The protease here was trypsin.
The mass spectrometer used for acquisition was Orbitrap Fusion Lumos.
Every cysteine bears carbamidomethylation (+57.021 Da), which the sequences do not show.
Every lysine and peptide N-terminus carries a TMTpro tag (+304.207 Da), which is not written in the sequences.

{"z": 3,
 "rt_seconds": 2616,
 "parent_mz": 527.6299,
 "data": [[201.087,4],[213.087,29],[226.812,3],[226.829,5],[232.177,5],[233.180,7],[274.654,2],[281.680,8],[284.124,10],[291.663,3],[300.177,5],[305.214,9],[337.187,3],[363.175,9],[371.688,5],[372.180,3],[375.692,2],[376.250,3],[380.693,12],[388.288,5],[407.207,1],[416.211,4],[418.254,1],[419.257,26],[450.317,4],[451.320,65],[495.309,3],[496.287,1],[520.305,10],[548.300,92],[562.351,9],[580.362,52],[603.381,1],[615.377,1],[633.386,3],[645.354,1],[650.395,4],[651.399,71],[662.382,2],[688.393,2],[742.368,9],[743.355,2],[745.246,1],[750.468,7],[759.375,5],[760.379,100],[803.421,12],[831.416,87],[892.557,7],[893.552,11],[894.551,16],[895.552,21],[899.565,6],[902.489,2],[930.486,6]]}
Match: NEPDAVAEK (99%)
Elemental formula: C56[13C]14H115N13[15N]4O23 | Theoretical neutral mass: 1579.8703 Da | Bonds covered: 8 of 8 | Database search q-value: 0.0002 | Observed mass: 1579.868 Da | Order taken from the database: none
Assignments:
- y1 +K, 451.320
- y2 +E, 580.362
- y3 +A, 651.399
- y4 +V, 750.468
- b1 +N, 419.257
- b2 +E, 548.300
- b3 +P, 645.354
- b4 +D, 760.379
- b5 +A, 831.416
- b6 +V, 930.486
- y2-H2O, 562.351
- y2-H2O++, 281.680
- y3-H2O, 633.386
- b4-H2O, 742.368
- b4-NH3, 743.355
- a2, 520.305
- a5, 803.421
- a6, 902.489
- int. AE, 201.087
- int. PD, 213.087
- int. PDA, 284.124
- whole tag, 305.214